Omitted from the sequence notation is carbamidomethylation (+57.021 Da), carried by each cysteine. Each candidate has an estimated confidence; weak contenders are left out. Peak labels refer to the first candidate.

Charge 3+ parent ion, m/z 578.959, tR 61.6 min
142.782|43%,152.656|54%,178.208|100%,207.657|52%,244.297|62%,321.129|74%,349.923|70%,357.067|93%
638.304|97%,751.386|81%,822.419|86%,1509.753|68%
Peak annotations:
| m/z | ion |
|---|---|
| 638.304 | y4 |
| 751.386 | y5 |
| 822.419 | y6 |
Suggested sequence: AMAEPGALTAALNWYR
Posterior probability: 0.60
Alternative assignments: none found
Precursor neutral mass: 1733.855 Da

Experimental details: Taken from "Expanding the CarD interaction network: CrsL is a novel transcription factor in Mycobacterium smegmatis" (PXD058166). The sample derives from Mycolicibacterium smegmatis. The sample: material: cells; genotype: wild type (untagged); time: stationary phase (24 h); medium: Middlebrook 7H9 with 0.2% glycerol and 0.05% Tween 80; extract: anti-FLAG immunoprecipitation eluate. For digestion, trypsin was used. The instrument in this experiment was Orbitrap Fusion Lumos; ions were fragmented by HCD.